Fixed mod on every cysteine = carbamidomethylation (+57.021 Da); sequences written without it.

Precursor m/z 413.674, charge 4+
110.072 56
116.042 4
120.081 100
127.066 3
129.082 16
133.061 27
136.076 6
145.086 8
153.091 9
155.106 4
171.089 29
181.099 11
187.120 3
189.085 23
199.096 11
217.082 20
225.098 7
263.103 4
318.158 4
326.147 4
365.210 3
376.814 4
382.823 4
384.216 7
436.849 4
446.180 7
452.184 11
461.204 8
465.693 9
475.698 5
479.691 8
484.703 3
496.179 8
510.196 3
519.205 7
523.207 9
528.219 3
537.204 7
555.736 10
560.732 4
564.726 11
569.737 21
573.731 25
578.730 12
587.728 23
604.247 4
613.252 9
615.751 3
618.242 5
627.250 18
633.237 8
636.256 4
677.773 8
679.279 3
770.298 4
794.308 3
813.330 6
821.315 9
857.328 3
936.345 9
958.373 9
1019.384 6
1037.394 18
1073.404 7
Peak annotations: 133.061: y1; 555.736: y9^2; 217.082: b2; 679.279: b6; 794.308: b7; 1037.394: b9; 519.205: b9^2; 587.728: b10^2; 636.256: b11^2; 263.103: y2-NH3; 461.204: y4-NH3; 615.751: y10-NH3^2; 1019.384: b9-H2O; 510.196: b9-H2O^2; 578.730: b10-H2O^2; 627.250: b11-H2O^2; 677.773: b12-H2O^2; 189.085: a2; 225.098: int(SH); 326.147: int(TSH); 496.179: int(HDQD); 110.072: imm H; 120.081: imm F
Top candidate: TDTSHHDQDHPTFN
ID confidence: 99%
Calculated monoisotopic mass: 1650.6659 Da
Backbone bonds with an ion: 8 of 13
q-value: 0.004
From protein: Alpha-1-antitrypsin (SERPINA1, P01009)
Position in protein: 35-48
Peptide ends: one end was not made by the enzyme

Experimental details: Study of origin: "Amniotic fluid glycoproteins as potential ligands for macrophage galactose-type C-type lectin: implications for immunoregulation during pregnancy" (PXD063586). Sample from Homo sapiens. The protein sample was treated with trypsin for digestion. Instrument | Orbitrap Exploris 480.